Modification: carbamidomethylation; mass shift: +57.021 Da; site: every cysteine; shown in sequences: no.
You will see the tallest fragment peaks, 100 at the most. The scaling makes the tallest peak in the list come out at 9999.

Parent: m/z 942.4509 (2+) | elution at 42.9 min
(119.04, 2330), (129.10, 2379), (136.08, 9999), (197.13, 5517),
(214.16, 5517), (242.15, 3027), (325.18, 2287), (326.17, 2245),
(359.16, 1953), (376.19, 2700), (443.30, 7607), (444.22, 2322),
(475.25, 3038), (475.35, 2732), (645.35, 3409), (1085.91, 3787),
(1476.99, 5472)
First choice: QLTYSSDDETVAVVNDK
Confidence in the match: strong
Also possible: -
Elemental formula: C79H126N20O33
Theoretical neutral mass: 1882.8796 Da
Precursor error: +4.0 ppm
Observed mass: 1882.887 Da
Order taken from the database: Q1-L2, T3-V11, A12-V13, N15-K17
Peak labels: 136.08 immonium Y | 214.16 a2 | 645.35 y6 | 475.25 y4 | 242.15 b2 | 376.19 y3 | 129.10 y1-H2O | 325.18 b3-H2O | 326.17 b3-NH3 | 359.16 y3-NH3

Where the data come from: Recorded for this sample: material: cell pellet. Protease used: trypsin. The measurements were made on Q Exactive.